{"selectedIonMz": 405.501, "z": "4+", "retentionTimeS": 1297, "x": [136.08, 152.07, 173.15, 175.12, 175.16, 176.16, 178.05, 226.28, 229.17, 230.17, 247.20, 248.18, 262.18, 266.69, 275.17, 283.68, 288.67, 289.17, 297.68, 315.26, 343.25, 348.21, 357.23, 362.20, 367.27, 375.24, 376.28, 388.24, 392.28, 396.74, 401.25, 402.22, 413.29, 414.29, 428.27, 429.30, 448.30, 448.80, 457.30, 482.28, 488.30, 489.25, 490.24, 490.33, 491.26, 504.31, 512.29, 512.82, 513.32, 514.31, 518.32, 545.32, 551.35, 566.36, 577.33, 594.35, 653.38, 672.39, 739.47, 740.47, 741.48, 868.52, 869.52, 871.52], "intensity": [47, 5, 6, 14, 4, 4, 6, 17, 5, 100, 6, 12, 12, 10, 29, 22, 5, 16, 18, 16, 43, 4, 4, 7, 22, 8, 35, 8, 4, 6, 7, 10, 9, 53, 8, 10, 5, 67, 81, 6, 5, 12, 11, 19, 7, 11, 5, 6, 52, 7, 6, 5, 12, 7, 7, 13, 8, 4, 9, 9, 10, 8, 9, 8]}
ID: (tmt)-LNHEYK(tmt)K(tmt)
Reliability: 99%
Elemental formula: C66[13C]12H126N15[15N]3O18
Explained intensity: 56%
Cleavages seen: 6 of 6
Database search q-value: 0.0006
Protein's organism: Homo sapiens
Precursor neutral mass: 1617.975 Da
Explained peaks: 136.08 is imm(Y); 230.17 is whole tag; 288.67 is b(3)-18^2; 289.17 is b(3)-17^2; 297.68 is b(3)^2; 315.26 is a(1); 343.25 is b(1); 362.20 is b(4)^2; 367.27 is y(2)^2; 376.28 is y(1); 388.24 is y(5)^3; 401.25 is prec-17^4; 429.30 is a(2); 448.80 is y(3)^2; 457.30 is b(2); 513.32 is y(4)^2; 566.36 is a(3); 577.33 is b(3)-17; 594.35 is b(3)

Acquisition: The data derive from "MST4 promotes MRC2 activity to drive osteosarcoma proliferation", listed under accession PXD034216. Organism(s): Homo sapiens. Experimental condition: strain: SaOS-2; material: osteosarcoma cells; tmt mix: MST4 overexpression and empty vector control, three replicates each. Peptides were generated by digestion with trypsin. Mass spectrometer: Orbitrap Fusion. Fragmentation method: HCD.